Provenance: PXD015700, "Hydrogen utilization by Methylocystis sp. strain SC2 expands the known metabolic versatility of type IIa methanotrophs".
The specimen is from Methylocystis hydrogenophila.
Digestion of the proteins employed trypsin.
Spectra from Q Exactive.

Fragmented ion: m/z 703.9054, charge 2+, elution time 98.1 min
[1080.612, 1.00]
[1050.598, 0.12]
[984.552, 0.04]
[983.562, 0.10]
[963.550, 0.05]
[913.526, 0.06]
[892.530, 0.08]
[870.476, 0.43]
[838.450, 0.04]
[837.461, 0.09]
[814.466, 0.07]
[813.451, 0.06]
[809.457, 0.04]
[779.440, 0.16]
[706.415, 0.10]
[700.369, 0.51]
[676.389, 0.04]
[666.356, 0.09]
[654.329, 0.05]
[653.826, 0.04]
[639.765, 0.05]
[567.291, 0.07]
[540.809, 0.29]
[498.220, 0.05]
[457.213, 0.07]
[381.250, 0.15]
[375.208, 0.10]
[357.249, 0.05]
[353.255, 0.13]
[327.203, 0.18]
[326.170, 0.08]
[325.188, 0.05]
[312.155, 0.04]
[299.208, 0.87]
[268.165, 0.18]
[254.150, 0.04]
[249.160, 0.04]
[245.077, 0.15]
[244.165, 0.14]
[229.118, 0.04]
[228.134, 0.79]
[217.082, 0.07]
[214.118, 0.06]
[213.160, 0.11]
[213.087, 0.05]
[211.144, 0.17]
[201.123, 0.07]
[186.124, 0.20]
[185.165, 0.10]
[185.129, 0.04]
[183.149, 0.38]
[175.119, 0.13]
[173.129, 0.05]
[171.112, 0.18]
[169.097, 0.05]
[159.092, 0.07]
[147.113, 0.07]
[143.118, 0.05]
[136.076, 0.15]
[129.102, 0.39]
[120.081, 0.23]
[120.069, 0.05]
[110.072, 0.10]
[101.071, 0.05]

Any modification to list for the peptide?
No, none.

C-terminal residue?
Lysine, i.e. K.

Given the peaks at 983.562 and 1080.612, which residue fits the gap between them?
Gap 97.050: proline (P), residue mass 97.053.

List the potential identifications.
IGGVPIGLPLDMPK
Est. probability: 99%

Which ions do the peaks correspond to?
129.102 → y1-H2O
143.118 → a2
147.113 → y1
171.112 → b2
183.149 → PI-CO internal
201.123 → LD-CO internal
211.144 → PI internal
214.118 → GGV internal
228.134 → b3
229.118 → LD internal
244.165 → y2
254.150 → GVP internal
268.165 → PIG internal
299.208 → a4
326.170 → PLD internal
327.203 → b4
375.208 → y3
381.250 → PIGL internal
457.213 → PLDM internal
540.809 → y10²⁺
700.369 → y6
813.451 → y7
870.476 → y8
983.562 → y9
1080.612 → y10

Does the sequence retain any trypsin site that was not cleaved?
No, none.

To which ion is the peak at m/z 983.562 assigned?
At m/z 983.562 the ion is y9, which denotes the last 9 residues (IGLPLDMPK), charge 1+.